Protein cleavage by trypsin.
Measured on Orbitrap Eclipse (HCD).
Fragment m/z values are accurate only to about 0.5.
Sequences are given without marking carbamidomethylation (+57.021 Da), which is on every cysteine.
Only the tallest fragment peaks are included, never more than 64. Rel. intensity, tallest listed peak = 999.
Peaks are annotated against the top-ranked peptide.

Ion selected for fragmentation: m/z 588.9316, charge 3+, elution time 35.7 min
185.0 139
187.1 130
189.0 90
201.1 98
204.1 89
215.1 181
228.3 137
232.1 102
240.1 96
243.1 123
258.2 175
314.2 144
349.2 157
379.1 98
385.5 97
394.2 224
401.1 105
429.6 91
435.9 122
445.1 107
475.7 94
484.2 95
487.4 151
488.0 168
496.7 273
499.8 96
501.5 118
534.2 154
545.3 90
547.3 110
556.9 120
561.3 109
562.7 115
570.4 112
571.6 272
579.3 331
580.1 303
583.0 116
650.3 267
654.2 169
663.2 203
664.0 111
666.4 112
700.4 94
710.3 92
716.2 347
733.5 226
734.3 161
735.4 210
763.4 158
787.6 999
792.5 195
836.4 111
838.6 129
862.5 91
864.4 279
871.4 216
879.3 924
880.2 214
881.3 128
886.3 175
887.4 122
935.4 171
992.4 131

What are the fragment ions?
b8++ = 394.2, b10++ = 487.4, y4 = 534.2, y5 = 663.2, y5 13C = 664.0, b7 = 716.2, y7 = 879.3, y7 13C = 880.2, b9 = 886.3, b9 13C = 887.4

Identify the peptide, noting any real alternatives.
RSDQGGDAVSEEDMLR, probability 99%

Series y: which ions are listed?
y4, y5 and y7.

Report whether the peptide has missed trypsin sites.
1; cleavage was missed after R1.

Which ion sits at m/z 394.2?
The ion b8++ accounts for m/z 394.2: the first 8 residues (RSDQGGDA), charge 2+.

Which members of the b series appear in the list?
b7, b8, b9 and b10.